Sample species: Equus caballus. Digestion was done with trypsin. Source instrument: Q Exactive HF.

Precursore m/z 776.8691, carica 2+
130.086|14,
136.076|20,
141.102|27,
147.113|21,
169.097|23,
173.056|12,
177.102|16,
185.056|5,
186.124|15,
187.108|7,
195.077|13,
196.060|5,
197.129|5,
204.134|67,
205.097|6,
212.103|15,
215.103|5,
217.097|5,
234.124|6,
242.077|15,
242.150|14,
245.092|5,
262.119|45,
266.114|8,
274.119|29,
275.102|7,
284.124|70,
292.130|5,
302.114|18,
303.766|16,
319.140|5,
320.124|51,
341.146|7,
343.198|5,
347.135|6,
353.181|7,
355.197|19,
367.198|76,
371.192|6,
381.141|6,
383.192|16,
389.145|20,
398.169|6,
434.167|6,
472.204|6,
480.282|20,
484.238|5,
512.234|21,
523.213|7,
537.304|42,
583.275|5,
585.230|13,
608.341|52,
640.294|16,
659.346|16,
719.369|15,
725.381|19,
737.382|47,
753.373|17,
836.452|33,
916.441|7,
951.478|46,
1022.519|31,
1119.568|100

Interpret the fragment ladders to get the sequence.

Precursor at m/z 776.8691 and 2+, hence neutral mass 1551.724 Da.

y series, C-terminal residue first, counted from water plus a proton (19.018):
y1 147.113: +128.095 = K
y2 204.134: +57.021 = G
y3 367.198: +163.064 = Y
y4 480.282: +113.084 = L/I
y5 537.304: +57.022 = G
y6 608.341: +71.037 = A
y7 737.382: +129.041 = E
y8 836.452: +99.070 = V
y9 951.478: +115.026 = D
y10 1022.519: +71.041 = A
y11 1119.568: +97.049 = P
Mass difference, last y ion to MH+: 433.16 = a gap (residues unknown)

Starting from a proton (1.007), the b series reads from the N-terminus:
b2 173.056: +172.049 = a gap that fits D + G (order open)
b3 320.124: +147.068 = F
b4 434.167: +114.043 = N

Putting the steps together: (172.049 Da)FNPADVEAGLYGK. This is not a full sequence. Each L may be isoleucine.

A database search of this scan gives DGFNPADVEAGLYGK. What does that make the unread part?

Gap 172.049 -> DG (172.048)
Peptide mass: 1551.721 Da (calculated).

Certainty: very high
Marked peaks: 130.09 y1-NH3, 136.08 imm Y, 141.10 PA-CO internal, 147.11 y1, 169.10 PA internal, 173.06 b2, 177.10 GF-CO internal, 186.12 y2-H2O, 187.11 y2-NH3, 204.13 y2, 205.10 GF internal, 212.10 NP internal, 215.10 DV internal, 234.12 FN-CO internal, 242.15 AGL internal, 262.12 FN internal, 284.12 PAD internal, 292.13 a3, 302.11 b3-H2O, 319.14 GFN internal, 320.12 b3, 367.20 y3, 371.19 EAGL internal, 383.19 PADV internal, 398.17 NPAD internal, 434.17 b4, 480.28 y4, 512.23 PADVE internal, 537.30 y5, 583.28 PADVEA internal, 585.23 b6-NH3, 608.34 y6, 719.37 y7-H2O, 737.38 y7, 836.45 y8, 951.48 y9, 1022.52 y10, 1119.57 y11